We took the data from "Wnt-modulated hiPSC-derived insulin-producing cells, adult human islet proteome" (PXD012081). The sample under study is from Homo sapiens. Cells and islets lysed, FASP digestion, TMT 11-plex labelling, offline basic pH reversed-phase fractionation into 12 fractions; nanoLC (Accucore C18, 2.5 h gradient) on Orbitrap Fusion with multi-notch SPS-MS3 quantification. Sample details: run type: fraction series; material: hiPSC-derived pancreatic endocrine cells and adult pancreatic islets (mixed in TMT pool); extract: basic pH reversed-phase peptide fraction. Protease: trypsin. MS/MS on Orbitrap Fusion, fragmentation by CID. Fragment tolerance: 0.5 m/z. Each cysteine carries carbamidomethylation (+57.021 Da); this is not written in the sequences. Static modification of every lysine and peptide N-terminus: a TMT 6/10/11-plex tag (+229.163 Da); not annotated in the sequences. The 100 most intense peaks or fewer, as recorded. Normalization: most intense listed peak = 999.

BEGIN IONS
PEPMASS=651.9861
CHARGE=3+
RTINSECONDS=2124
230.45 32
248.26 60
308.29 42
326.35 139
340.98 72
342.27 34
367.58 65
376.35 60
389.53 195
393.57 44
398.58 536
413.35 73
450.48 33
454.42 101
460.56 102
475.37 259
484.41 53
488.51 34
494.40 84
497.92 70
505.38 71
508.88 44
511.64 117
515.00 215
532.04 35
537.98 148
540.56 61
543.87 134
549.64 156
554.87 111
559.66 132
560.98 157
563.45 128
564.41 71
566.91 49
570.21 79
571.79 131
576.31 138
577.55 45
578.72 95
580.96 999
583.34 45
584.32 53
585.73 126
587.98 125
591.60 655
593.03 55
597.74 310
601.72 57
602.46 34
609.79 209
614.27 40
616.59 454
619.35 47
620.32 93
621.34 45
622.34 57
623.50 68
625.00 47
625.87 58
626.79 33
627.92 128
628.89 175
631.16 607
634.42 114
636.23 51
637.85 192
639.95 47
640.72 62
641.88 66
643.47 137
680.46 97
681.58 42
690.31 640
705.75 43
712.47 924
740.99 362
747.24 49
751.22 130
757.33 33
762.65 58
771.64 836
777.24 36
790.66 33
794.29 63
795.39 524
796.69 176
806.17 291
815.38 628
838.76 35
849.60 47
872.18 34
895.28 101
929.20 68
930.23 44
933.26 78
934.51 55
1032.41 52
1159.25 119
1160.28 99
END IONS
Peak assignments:
- 326.35: y2
- 398.58: b5++
- 413.35: y3
- 454.42: b2
- 460.56: b8+++
- 511.64: b7++
- 515.00: b9+++
- 532.04: y6++
- 543.87: b10+++
- 576.31: y4
- 628.89: y8-H2O++
- 637.85: y8++
- 680.46: b4
- 681.58: b4 13C
- 690.31: b8++
- 751.22: y10++
- 771.64: b9++
- 795.39: b5
- 806.17: b10-H2O++
- 815.38: b10++
- 895.28: b11++
Proposed peptide: HSPEDPEKYSCF (99%)
Modifications: only the fixed ones | Molecular formula: C81[13C]8H130N18[15N]2O27S | Theoretical neutral mass: 1952.9344 Da | Mass error: +1.1 ppm | Explained intensity: 35% | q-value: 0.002 | Taxon: Homo sapiens | Precursor neutral mass: 1952.936 Da | Specificity: one end was not made by the enzyme | Order not shown by the fragments: H1-S2, P3-E4